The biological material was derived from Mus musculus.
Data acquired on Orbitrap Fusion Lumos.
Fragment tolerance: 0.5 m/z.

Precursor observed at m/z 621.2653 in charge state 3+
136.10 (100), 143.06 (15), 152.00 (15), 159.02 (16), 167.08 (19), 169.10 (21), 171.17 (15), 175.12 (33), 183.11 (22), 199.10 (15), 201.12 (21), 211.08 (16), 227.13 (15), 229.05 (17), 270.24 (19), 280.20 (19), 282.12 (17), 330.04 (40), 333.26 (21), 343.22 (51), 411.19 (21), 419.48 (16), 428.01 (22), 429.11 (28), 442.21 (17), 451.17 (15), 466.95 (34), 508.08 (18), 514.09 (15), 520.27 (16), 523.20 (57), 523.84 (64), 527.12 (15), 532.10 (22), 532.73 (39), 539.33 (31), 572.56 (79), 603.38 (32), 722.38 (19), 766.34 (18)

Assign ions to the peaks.
y(1) +R (175.12); y(3) +PA (343.22); y(4) +V (442.21); y(5) +P (539.33); y(5)^2 (270.24); b(3) +S[Phospho]ME (428.01); b(4) +V (527.12); y(2)-NH3 (229.05); y(8)-H3PO4 (722.38); y(9)-H3PO4^2 (419.48); b(2)-H3PO4 (201.12); b(3)-H3PO4 (330.04); b(4)-H3PO4 (429.11)

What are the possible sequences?
S[Phospho]MEVLSVTDGGS[Phospho]PVPAR
ID confidence: very strong, 98%